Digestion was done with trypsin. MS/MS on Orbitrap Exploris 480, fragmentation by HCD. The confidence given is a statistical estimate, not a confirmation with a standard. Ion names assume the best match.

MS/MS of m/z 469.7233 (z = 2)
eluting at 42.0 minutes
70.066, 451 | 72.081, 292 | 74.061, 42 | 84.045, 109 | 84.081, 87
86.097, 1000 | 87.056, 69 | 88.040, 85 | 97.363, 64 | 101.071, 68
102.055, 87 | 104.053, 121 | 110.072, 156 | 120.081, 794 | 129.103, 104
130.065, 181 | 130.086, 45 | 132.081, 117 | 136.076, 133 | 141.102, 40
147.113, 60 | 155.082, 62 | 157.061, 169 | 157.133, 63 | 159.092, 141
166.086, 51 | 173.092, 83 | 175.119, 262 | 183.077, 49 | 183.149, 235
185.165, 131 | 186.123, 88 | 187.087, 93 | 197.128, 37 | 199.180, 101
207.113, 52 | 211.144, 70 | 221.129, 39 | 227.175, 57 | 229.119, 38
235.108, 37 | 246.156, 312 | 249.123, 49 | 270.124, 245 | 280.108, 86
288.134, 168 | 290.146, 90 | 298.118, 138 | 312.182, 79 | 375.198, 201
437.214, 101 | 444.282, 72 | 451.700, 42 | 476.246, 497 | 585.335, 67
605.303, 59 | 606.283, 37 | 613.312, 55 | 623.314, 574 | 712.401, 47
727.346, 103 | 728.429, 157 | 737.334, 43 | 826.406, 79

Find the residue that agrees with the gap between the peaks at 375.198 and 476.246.
It works out to 101.048, which fits threonine (T) (residue mass 101.048).

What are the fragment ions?
74.061 T immonium; 84.045 E-H2O immonium; 102.055 a(1); 120.081 F immonium; 159.092 W immonium; 175.119 y(1); 246.156 y(2); 288.134 a(2); 298.118 b(2)-H2O; 375.198 y(3); 476.246 y(4); 605.303 y(5)-H2O; 606.283 y(5)-NH3; 623.314 y(5)

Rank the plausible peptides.
EWFTEAR
Assignment confidence: very strong

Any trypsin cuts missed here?
The peptide contains none.

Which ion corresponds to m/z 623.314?
The ion at m/z 623.314 is y(5), corresponding to the last 5 residues (FTEAR), charge 1+.

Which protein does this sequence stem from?
Crotonyl-CoA reductase (Pden_3873, A1B8U5), residues 281 to 287.